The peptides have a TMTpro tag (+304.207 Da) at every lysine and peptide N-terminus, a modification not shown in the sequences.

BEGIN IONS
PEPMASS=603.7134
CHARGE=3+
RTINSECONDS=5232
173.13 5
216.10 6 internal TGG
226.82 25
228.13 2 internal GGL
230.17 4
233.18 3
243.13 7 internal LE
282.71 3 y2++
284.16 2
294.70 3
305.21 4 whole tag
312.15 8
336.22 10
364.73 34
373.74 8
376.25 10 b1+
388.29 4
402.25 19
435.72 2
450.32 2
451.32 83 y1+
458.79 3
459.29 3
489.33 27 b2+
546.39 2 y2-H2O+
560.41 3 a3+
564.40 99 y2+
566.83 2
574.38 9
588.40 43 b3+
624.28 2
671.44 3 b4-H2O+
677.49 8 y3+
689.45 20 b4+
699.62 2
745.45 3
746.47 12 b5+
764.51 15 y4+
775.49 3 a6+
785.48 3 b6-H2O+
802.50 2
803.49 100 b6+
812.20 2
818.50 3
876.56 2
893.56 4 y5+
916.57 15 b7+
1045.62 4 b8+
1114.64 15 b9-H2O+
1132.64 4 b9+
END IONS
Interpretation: ALVTGGLESILK
Probability: 0.80
Other candidates: ALVTGGLESLLK 0.20
Precursor neutral mass: 1808.118 Da

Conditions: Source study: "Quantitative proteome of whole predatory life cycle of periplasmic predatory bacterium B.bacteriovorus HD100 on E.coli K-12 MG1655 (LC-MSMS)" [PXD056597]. Origin (species): Bdellovibrio bacteriovorus HD100. Sample conditions: strain: HD100 and K-12 MG1655; material: cell pellet; genotype: wild type; medium: Ca/HEPES buffer. Protease used: trypsin. Instrument used: Orbitrap Fusion Lumos.